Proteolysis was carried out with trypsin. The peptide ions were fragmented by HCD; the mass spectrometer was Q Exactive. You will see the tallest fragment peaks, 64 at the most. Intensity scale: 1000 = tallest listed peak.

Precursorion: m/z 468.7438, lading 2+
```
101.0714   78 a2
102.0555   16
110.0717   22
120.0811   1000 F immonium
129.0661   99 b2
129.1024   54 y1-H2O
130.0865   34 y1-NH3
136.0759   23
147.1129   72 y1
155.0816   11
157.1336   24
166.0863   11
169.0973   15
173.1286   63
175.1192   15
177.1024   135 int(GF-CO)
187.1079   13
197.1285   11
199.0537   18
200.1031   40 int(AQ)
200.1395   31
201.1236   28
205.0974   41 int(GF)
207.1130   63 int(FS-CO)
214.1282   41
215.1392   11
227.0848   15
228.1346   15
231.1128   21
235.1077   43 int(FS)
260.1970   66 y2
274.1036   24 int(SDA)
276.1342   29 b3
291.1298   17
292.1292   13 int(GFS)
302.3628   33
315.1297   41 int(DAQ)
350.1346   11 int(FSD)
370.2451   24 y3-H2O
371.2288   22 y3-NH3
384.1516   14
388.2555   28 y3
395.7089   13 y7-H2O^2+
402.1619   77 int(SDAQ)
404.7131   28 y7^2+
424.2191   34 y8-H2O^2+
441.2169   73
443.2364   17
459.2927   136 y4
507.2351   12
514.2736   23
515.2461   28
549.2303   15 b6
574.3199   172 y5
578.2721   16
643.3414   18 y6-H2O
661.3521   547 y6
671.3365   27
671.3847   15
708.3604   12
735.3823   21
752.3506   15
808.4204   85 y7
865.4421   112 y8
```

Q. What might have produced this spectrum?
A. AGFSDAQIK [very high, 99%]

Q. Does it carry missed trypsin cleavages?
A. Zero missed sites.